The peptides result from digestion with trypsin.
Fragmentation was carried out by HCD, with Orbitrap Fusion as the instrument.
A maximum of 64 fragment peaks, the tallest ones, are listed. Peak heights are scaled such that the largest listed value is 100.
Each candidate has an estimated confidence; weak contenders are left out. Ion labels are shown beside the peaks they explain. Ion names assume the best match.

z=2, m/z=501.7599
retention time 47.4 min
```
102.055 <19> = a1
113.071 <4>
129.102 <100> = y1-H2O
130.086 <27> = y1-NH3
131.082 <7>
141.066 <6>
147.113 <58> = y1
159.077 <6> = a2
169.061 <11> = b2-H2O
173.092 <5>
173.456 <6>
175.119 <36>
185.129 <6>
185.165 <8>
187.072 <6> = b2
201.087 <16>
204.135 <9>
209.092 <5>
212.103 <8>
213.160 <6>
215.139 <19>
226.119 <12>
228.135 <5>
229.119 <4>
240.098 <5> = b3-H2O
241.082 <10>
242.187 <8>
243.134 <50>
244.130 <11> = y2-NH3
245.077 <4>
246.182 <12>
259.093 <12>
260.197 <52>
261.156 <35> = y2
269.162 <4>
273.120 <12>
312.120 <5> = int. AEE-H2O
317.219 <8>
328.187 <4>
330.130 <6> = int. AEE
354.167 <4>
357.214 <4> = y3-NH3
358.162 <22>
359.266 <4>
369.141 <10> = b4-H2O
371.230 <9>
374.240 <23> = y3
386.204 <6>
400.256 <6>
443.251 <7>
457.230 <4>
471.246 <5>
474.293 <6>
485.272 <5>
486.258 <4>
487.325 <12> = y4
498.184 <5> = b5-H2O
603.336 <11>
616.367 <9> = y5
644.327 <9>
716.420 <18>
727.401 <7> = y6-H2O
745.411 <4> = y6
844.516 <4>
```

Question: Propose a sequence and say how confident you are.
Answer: EGAEEILNK, 99%
Likely also present: GTKIEDIVK (2+, m/z 501.80): y2 246.182, y3 359.266, b4 400.256, y4 474.293, y5 603.336, b6 644.327, y6 716.420, y7 844.516